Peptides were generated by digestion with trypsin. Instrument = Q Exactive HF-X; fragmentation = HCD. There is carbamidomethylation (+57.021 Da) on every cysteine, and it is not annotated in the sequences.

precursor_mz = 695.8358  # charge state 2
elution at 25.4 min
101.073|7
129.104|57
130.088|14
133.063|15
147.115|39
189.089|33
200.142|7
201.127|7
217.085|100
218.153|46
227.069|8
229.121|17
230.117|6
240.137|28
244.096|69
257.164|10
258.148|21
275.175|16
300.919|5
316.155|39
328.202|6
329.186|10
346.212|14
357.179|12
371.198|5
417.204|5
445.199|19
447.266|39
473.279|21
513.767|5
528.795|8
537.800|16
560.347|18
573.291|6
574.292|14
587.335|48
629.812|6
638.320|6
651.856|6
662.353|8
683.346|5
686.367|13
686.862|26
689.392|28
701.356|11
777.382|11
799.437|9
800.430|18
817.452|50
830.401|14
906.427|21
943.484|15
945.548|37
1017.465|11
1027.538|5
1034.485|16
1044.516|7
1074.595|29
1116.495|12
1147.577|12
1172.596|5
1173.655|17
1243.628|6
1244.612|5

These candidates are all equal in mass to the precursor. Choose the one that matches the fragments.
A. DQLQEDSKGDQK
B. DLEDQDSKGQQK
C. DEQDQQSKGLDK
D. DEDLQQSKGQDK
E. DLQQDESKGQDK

Which one? A, DQLQEDSKGDQK.

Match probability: 99%
Peak annotations: {"101.07": "imm. Q", "129.10": "y1-H2O", "130.09": "y1-NH3", "147.12": "y1", "227.07": "b2-NH3", "244.10": "b2", "257.16": "y2-H2O", "258.15": "y2-NH3", "275.18": "y2", "329.19": "a3", "357.18": "b3", "371.20": "int(LQE)", "445.20": "y8-NH3 2+", "574.29": "y10 2+", "629.81": "y11-NH3 2+", "638.32": "y11 2+", "662.35": "y6", "777.38": "y7", "906.43": "y8", "1017.47": "y9-NH3", "1034.49": "y9", "1116.50": "b10", "1147.58": "y10"}